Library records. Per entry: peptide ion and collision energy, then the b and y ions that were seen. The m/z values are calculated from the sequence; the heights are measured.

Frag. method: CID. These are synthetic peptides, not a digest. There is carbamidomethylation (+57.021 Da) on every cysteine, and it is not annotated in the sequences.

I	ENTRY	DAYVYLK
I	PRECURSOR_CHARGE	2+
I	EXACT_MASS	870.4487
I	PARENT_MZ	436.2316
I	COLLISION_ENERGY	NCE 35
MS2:
147.113 4 y(1), 187.071 38 b(2), 260.197 4 y(2)
261.668 1 y(4)²⁺, 343.200 9 y(5)²⁺, 350.135 20 b(3)
378.718 2 y(6)²⁺, 423.260 27 y(3), 449.203 7 b(4)
522.329 59 y(4), 612.266 2 b(5), 685.392 100 y(5)
725.350 6 b(6), 756.429 1 y(6)

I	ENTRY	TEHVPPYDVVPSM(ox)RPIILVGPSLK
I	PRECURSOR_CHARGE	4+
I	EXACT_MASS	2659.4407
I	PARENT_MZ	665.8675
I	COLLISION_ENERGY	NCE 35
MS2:
222.644 1 y(4)²⁺, 231.098 1 b(2), 234.116 1 b(4)²⁺
251.155 1 y(5)²⁺, 260.197 1 y(2), 300.689 1 y(6)²⁺
331.169 1 b(6)²⁺, 347.229 1 y(3), 357.231 1 y(7)²⁺
368.156 1 b(3), 412.701 1 b(7)²⁺, 413.773 1 y(8)²⁺
444.282 1 y(4), 447.276 1 y(12)³⁺, 467.225 1 b(4)
470.214 3 b(8)²⁺, 470.315 3 y(9)²⁺, 476.287 1 y(13)³⁺
501.303 1 y(5), 508.637 24 y(14)³⁺, 518.842 1 y(10)²⁺
519.748 11 b(9)²⁺, 541.660 5 y(15)³⁺, 542.264 2 b(14)³⁺
564.278 1 b(5), 569.282 40 b(10)²⁺, 574.615 1 b(15)³⁺
574.683 1 y(16)³⁺, 596.892 1 y(11)²⁺, 600.372 1 y(6)
613.025 1 y(17)³⁺, 661.325 1 b(12)²⁺, 661.330 1 b(6)
670.410 1 y(12)²⁺, 687.699 1 b(18)³⁺, 699.731 1 y(19)³⁺
713.456 1 y(7), 732.082 1 y(20)³⁺, 739.729 1 b(20)³⁺
762.453 100 y(14)²⁺, 765.104 1 y(21)³⁺, 810.791 1 y(22)³⁺
811.987 3 y(15)²⁺, 812.893 4 b(14)²⁺, 824.394 1 b(7)
826.540 1 y(8), 861.419 1 b(15)²⁺, 861.521 1 y(16)²⁺
917.961 1 b(16)²⁺, 919.034 1 y(17)²⁺, 939.421 3 b(8)
939.624 3 y(9), 974.503 1 b(17)²⁺, 1000.566 1 y(18)²⁺
1031.046 1 b(18)²⁺, 1036.677 1 y(10), 1038.489 5 b(9)
1080.580 1 b(19)²⁺, 1097.619 1 y(20)²⁺, 1109.090 1 b(20)²⁺
1137.557 4 b(10), 1157.617 1 b(21)²⁺, 1192.778 1 y(11)
1215.682 1 y(22)²⁺, 1257.675 1 b(23)²⁺, 1321.642 1 b(12)
1624.779 1 b(14)

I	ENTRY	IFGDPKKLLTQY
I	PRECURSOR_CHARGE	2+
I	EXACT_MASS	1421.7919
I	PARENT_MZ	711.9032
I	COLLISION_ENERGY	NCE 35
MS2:
261.160 21 b(2), 310.140 6 y(2), 318.181 5 b(3)
383.229 1 y(6)²⁺, 411.187 7 y(3), 433.208 35 b(4)
447.276 1 y(7)²⁺, 450.271 1 b(8)²⁺, 495.803 40 y(8)²⁺
506.813 1 b(9)²⁺, 524.271 2 y(4), 530.261 14 b(5)
553.316 1 y(9)²⁺, 557.337 3 b(10)²⁺, 581.827 23 y(10)²⁺
621.366 29 b(11)²⁺, 637.356 4 y(5), 655.361 48 y(11)²⁺
658.356 3 b(6), 765.451 11 y(6), 786.451 6 b(7)
893.545 3 y(7), 899.535 11 b(8), 990.598 100 y(8)
1012.619 36 b(9), 1105.625 2 y(9), 1113.667 22 b(10)
1162.647 15 y(10), 1241.725 1 b(11), 1309.715 1 y(11)

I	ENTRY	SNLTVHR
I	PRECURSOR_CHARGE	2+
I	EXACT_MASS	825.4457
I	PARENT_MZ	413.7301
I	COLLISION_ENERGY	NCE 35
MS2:
175.119 22 y(1), 202.082 58 b(2), 256.651 2 y(4)²⁺
312.178 26 y(2), 313.193 28 y(5)²⁺, 315.166 18 b(3)
370.214 14 y(6)²⁺, 411.246 1 y(3), 512.294 100 y(4)
515.282 2 b(5), 625.378 51 y(5), 652.341 12 b(6)
739.421 1 y(6)

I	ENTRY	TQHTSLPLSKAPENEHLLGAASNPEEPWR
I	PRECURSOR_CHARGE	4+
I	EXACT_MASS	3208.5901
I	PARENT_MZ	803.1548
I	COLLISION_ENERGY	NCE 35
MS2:
230.114 1 b(2), 294.150 1 y(4)²⁺, 361.198 1 y(2)
365.205 1 b(10)³⁺, 367.172 4 b(3), 383.198 5 b(7)²⁺
388.884 1 b(11)³⁺, 407.198 31 y(6)²⁺, 421.235 1 b(12)³⁺
458.251 46 y(3), 464.220 7 y(7)²⁺, 464.249 7 b(13)³⁺
468.220 6 b(4), 483.256 3 b(9)²⁺, 502.263 2 b(14)³⁺
507.736 10 y(8)²⁺, 526.267 4 y(14)³⁺, 543.254 5 y(9)²⁺
545.278 3 b(15)³⁺, 547.304 11 b(10)²⁺, 555.252 4 b(5)
582.822 23 b(11)²⁺, 587.294 30 y(4), 590.964 24 b(16)³⁺
607.283 15 y(11)²⁺, 607.296 15 y(16)³⁺, 628.659 35 b(17)³⁺
631.349 5 b(12)²⁺, 650.310 14 y(17)³⁺, 663.826 8 y(12)²⁺
668.336 19 b(6), 685.360 32 b(19)³⁺, 706.340 7 y(19)³⁺
709.039 50 b(20)³⁺, 716.336 21 y(5), 720.367 8 y(13)²⁺
732.718 84 b(21)³⁺, 749.038 11 y(20)³⁺, 761.729 46 b(22)³⁺
765.389 9 b(7), 813.389 100 y(6), 817.413 4 b(15)²⁺
832.094 2 b(24)³⁺, 848.094 5 y(23)³⁺, 853.418 1 y(15)²⁺
875.109 16 b(25)³⁺, 878.473 10 b(8), 885.789 7 y(24)³⁺
910.440 7 y(16)²⁺, 914.800 11 y(25)³⁺, 918.123 57 b(26)³⁺
927.432 26 y(7), 942.484 16 b(17)²⁺, 948.482 28 y(26)³⁺
950.474 6 b(27)³⁺, 965.505 10 b(9), 994.169 81 y(27)³⁺
999.026 14 b(18)²⁺, 1014.464 62 y(8), 1023.487 50 y(18)²⁺
1027.537 8 b(19)²⁺, 1036.855 3 y(28)³⁺, 1059.006 8 y(19)²⁺
1063.055 15 b(20)²⁺, 1085.501 20 y(9), 1093.600 10 b(10)
1098.574 26 b(21)²⁺, 1123.053 3 y(20)²⁺, 1142.090 14 b(22)²⁺
1156.538 7 y(10), 1164.637 3 b(11), 1199.111 56 b(23)²⁺
1213.560 27 y(11), 1223.111 2 y(22)²⁺, 1261.690 1 b(12)
1271.638 1 y(23)²⁺, 1312.159 3 b(25)²⁺, 1326.644 10 y(12)
1371.696 3 y(25)²⁺, 1390.733 1 b(13), 1439.728 3 y(13)
1490.749 1 y(27)²⁺, 1633.818 1 b(15), 1705.829 1 y(15)
1883.961 1 b(17)

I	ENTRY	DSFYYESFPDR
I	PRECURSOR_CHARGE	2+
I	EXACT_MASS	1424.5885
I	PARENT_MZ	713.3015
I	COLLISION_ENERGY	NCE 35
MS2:
290.146 2 y(2), 311.153 2 y(5)²⁺, 350.135 19 b(3)
387.199 84 y(3), 457.206 2 y(7)²⁺, 513.198 27 b(4)
534.267 59 y(4), 538.738 5 y(8)²⁺, 612.272 31 y(9)²⁺
621.299 55 y(5), 655.788 30 y(10)²⁺, 676.261 32 b(5)
750.342 54 y(6), 805.304 28 b(6), 892.336 37 b(7)
913.405 100 y(7), 1039.404 36 b(8), 1076.468 42 y(8)
1136.457 3 b(9), 1223.537 3 y(9), 1251.484 5 b(10)
1310.569 1 y(10)

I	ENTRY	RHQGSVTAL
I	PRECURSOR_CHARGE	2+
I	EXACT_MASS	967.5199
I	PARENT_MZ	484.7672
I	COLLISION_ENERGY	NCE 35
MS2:
203.139 11 y(2), 240.127 1 b(4)²⁺, 283.643 1 b(5)²⁺
294.167 11 b(2), 304.187 11 y(3), 333.178 7 b(6)²⁺
383.701 48 b(7)²⁺, 403.255 3 y(4), 419.220 100 b(8)²⁺
422.226 7 b(3), 479.247 1 b(4), 490.287 1 y(5)
547.309 2 y(6), 566.279 5 b(5), 665.348 35 b(6)
675.367 7 y(7), 766.395 18 b(7), 812.426 1 y(8)
837.433 8 b(8)